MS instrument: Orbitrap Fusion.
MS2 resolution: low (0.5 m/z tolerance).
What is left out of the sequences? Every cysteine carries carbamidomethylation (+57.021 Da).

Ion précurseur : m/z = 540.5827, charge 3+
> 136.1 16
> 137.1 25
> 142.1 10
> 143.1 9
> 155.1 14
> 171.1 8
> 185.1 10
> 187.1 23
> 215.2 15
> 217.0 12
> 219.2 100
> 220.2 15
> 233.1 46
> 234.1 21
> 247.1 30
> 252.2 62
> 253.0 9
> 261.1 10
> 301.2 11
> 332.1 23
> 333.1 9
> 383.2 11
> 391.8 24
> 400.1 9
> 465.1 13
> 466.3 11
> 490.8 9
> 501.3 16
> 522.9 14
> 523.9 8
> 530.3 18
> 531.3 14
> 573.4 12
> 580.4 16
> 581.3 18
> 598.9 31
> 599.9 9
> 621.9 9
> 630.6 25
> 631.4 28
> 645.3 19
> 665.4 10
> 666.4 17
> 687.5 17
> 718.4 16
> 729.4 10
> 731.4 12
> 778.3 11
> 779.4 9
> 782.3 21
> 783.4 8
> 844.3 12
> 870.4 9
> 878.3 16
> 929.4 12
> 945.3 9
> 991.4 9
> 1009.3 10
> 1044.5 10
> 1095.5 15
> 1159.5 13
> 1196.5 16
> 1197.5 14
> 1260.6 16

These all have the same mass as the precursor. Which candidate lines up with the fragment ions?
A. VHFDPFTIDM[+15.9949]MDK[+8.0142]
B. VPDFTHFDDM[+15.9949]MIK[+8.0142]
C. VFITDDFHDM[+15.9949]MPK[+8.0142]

C fits best. Matched b and y ions stand at 3 for A, 4 for B and 17 for C.

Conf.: 90%
Competing matches: VFITDDFHDMM[+15.9949]PK[+8.0142] (prob. 10%)
What each peak is (first sequence):
* 137.1 = y1-H2O
* 155.1 = y1
* 219.2 = a2
* 247.1 = b2
* 252.2 = y2
* 383.2 = y3
* 391.8 = y6++
* 465.1 = y7++
* 522.9 = y8++
* 530.3 = y4
* 580.4 = y9++
* 621.9 = y10-H2O++
* 645.3 = y5
* 687.5 = y11++
* 782.3 = y6
* 783.4 = y6 M+1
* 929.4 = y7
* 1044.5 = y8
* 1159.5 = y9
* 1260.6 = y10